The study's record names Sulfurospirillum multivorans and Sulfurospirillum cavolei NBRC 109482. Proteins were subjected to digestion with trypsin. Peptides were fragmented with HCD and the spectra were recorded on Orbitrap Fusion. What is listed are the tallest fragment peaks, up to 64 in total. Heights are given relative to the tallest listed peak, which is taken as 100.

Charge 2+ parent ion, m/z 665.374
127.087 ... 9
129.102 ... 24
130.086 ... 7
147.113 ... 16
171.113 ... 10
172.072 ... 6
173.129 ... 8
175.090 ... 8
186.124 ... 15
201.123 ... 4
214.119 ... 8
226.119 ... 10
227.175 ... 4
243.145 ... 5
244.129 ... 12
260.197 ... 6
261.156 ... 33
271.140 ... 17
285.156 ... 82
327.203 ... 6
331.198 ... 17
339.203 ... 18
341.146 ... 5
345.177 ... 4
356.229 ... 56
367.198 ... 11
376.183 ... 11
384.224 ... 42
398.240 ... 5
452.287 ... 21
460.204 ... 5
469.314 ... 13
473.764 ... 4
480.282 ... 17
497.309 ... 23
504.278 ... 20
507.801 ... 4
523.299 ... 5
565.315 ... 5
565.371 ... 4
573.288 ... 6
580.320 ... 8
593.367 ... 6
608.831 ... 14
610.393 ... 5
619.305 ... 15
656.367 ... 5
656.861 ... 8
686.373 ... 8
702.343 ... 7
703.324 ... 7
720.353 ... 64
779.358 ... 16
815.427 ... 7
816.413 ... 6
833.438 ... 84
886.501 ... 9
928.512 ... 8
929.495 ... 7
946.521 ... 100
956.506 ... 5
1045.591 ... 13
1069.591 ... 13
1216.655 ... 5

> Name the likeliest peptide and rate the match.
#1 LGNVLITDKDNK [0.99]

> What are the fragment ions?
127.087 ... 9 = unassigned
129.102 ... 24 = y1-H2O+
130.086 ... 7 = y1-NH3+
147.113 ... 16 = y1+
171.113 ... 10 = b2+
172.072 ... 6 = internal-GN
173.129 ... 8 = unassigned
175.090 ... 8 = unassigned
186.124 ... 15 = internal-NV-CO
201.123 ... 4 = unassigned
214.119 ... 8 = internal-NV
226.119 ... 10 = unassigned
227.175 ... 4 = internal-LI
243.145 ... 5 = y2-H2O+
244.129 ... 12 = y2-NH3+
260.197 ... 6 = unassigned
261.156 ... 33 = y2+
271.140 ... 17 = internal-GNV
285.156 ... 82 = b3+
327.203 ... 6 = internal-NVL
331.198 ... 17 = unassigned
339.203 ... 18 = unassigned
341.146 ... 5 = unassigned
345.177 ... 4 = internal-TDK
356.229 ... 56 = a4+
367.198 ... 11 = b4-NH3+
376.183 ... 11 = y3+
384.224 ... 42 = b4+
398.240 ... 5 = unassigned
452.287 ... 21 = unassigned
460.204 ... 5 = internal-TDKD
469.314 ... 13 = a5+
473.764 ... 4 = y8++
480.282 ... 17 = b5-NH3+
497.309 ... 23 = b5+
504.278 ... 20 = y4+
507.801 ... 4 = unassigned
523.299 ... 5 = y9++
565.315 ... 5 = unassigned
565.371 ... 4 = unassigned
573.288 ... 6 = unassigned
580.320 ... 8 = y10++
593.367 ... 6 = b6-NH3+
608.831 ... 14 = y11++
610.393 ... 5 = b6+
619.305 ... 15 = y5+
656.367 ... 5 = prec-H2O++
656.861 ... 8 = prec-NH3++
686.373 ... 8 = unassigned
702.343 ... 7 = y6-H2O+
703.324 ... 7 = y6-NH3+
720.353 ... 64 = y6+
779.358 ... 16 = unassigned
815.427 ... 7 = y7-H2O+
816.413 ... 6 = y7-NH3+
833.438 ... 84 = y7+
886.501 ... 9 = unassigned
928.512 ... 8 = y8-H2O+
929.495 ... 7 = y8-NH3+
946.521 ... 100 = y8+
956.506 ... 5 = unassigned
1045.591 ... 13 = y9+
1069.591 ... 13 = b10+
1216.655 ... 5 = y11+